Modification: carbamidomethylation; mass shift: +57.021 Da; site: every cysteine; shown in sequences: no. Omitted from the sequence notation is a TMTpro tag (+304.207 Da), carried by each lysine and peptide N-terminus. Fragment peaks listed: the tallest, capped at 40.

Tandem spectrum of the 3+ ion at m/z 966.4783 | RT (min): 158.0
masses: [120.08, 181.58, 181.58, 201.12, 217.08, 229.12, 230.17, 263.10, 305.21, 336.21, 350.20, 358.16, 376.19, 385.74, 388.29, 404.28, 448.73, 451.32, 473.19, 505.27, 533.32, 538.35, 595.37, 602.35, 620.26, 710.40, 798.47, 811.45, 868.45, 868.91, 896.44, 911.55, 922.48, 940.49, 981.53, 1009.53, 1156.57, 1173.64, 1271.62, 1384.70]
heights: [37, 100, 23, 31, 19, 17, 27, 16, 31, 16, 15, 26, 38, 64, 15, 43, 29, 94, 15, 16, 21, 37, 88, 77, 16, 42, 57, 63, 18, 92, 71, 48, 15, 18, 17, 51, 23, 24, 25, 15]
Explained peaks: y1 = 451.32; y2 = 538.35; y3 = 595.37; y4 = 710.40; y5 = 811.45; y6 = 940.49; y8 = 1156.57; b1 = 404.28; b2 = 533.32; b5 = 896.44; b6 = 1009.53; b8 = 1271.62; b9 = 1384.70; y6-H2O = 922.48; b3-H3PO4 = 602.35; b5-H3PO4 = 798.47; b6-H3PO4 = 911.55; b8-H3PO4 = 1173.64; a5 = 868.45; a6 = 981.53; int. DL-CO = 201.12; int. DT = 217.08; int. DL = 229.12; int. FD = 263.10; int. DLE = 358.16; int. IFD = 376.19; int. DLED = 473.19; imm F = 120.08; whole tag = 305.21
Ranking:
#1 VES(ph)PVIFDLEDLDTETDGSK | very strong, 99%
Formula: C111[13C]14H200N23[15N]4O48P | Calculated mass: 2896.4128 Da | Mass error: +0.1 ppm | Share of listed intensity explained: 72% | Protein match: DENN domain containing 4A (Dennd4a, E9Q8V6) | Location: 1115-1134 | Organism: Mus musculus | Precursor neutral mass: 2896.413 Da | Order taken from the database: S3-V5, F7-D8, E10-L12, D13-T14

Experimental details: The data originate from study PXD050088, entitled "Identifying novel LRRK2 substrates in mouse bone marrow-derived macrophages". The sample analysed here came from Mus musculus. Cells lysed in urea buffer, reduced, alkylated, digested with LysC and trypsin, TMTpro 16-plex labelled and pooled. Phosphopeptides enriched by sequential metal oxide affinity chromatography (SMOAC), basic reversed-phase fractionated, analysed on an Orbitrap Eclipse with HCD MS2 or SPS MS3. The sample: material: bone marrow-derived macrophages. Proteolysis was carried out with trypsin. Measured on Orbitrap Eclipse (HCD).